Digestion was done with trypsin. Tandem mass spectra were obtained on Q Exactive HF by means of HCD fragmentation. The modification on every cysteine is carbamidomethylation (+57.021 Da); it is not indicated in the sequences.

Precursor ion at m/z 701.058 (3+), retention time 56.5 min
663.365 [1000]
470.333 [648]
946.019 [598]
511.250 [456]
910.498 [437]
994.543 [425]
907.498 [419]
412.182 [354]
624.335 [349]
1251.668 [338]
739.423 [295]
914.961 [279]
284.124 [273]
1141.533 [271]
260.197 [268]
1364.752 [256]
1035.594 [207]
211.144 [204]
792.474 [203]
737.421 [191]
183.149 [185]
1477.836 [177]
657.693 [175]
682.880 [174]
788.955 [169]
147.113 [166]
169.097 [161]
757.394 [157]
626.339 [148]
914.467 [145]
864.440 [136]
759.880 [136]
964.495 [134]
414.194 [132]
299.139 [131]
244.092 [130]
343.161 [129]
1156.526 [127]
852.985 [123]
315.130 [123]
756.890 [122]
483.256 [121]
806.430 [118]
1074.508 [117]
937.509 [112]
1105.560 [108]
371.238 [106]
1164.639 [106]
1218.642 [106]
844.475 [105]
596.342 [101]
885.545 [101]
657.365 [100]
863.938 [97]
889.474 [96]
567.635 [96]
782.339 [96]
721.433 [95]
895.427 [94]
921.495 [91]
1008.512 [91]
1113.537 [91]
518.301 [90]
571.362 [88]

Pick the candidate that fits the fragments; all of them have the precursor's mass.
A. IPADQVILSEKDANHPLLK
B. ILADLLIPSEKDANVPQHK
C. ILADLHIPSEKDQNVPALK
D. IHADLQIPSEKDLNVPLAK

A, peptide IPADQVILSEKDANHPLLK. b and y ions matched in the spectrum: 24 for A, 2 for B, 5 for C and 2 for D.

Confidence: 0.99
Fragment ions: y1 147.113, y2 260.197, y4 470.333, y6 721.433, y7 792.474, y8 907.498, y9 1035.594, y9++ 518.301, y10 1164.639, y11 1251.668, y11++ 626.339, y12 1364.752, y12++ 682.880, y13 1477.836, y13++ 739.423, y14++ 788.955, y15++ 852.985, y16++ 910.498, y17++ 946.019, y18++ 994.543, y18+++ 663.365, b2 211.144, b6 624.335, b7 737.421, b17++ 921.495, y15-NH3++ 844.475, y17-NH3++ 937.509, a2 183.149, a6 596.342, internal PA 169.097, internal DQ 244.092, internal PAD 284.124, internal ADQ 315.130, internal DQV 343.161, internal PADQ 412.182, internal PADQV 511.250